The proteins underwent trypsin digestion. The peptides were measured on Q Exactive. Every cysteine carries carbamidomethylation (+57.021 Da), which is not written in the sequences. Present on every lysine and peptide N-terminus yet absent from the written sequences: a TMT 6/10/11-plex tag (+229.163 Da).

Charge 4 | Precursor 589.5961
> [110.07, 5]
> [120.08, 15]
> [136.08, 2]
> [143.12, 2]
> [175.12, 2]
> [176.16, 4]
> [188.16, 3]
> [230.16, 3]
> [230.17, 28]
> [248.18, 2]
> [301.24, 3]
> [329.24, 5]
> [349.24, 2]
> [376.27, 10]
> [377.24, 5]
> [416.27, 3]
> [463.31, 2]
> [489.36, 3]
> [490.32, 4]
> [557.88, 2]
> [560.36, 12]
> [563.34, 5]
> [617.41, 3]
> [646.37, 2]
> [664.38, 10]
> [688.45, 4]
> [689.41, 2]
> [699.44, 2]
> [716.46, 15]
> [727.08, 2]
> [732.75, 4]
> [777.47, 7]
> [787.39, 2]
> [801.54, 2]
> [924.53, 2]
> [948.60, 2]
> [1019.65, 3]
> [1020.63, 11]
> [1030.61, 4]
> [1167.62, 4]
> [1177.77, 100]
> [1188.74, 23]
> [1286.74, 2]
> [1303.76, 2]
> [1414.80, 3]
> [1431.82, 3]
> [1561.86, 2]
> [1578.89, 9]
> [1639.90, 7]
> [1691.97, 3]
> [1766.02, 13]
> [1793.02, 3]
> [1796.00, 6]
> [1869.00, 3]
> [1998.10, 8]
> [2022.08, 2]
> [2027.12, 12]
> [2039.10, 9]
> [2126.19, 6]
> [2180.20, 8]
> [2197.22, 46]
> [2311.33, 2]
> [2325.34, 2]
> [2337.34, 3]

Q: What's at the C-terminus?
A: That is lysine (K).

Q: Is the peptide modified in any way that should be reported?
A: Negative.

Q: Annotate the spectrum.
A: 376.27: y1 +K, 463.31: y2 +S, 560.36: y3 +P, 716.46: y4 +R, 1188.74: y6 +KD, 1303.76: y7 +D, 1431.82: y8 +Q, 1578.89: y9 +F, 1691.97: y10 +L, 1793.02: y11 +T, 2027.12: y13 +SF, 329.24: b1 +V, 416.27: b2 +S, 563.34: b3 +F, 664.38: b4 +T, 777.47: b5 +L, 924.53: b6 +F, 1167.62: b8 +QD, 1639.90: b10 +KD, 1796.00: b11 +R, 699.44: y4-NH3, 1286.74: y7-NH3, 1414.80: y8-NH3, 1561.86: y9-NH3, 646.37: b4-H2O, 301.24: a1, 120.08: F immonium

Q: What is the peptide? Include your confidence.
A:
1) VSFTLFQDKDRPSK (prob. 0.99)

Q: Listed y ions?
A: y1, y2, y3, y4, y6, y7, y8, y9, y10, y11 and y13.

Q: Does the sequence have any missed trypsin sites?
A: Yes, 1: after K9.